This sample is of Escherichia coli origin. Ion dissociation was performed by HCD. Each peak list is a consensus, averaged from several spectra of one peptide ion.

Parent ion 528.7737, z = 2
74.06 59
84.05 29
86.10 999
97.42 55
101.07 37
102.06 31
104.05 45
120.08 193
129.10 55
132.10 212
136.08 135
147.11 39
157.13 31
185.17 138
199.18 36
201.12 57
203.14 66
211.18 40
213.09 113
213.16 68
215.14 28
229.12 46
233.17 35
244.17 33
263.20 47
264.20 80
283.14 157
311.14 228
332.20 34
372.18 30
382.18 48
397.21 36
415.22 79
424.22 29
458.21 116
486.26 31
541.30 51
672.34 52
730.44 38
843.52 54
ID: FYFIAPDAL - 99%
Modified residues: none
Formula: C54H73N9O13
Bonds covered: 6 of 8
Source protein: Aspartate carbamoyltransferase catalytic subunit (pyrB, P0A786)
Location: 185-193
Organism: Escherichia coli
Assignments: 86.10 is L/I immonium, 120.08 is F immonium, 132.10 is y1, 136.08 is Y immonium, 203.14 is y2, 213.09 is internal PD, 283.14 is a2, 311.14 is b2, 332.20 is internal FIA, 397.21 is y4-H2O, 415.22 is y4, 424.22 is internal YFI, 458.21 is b3, 486.26 is y5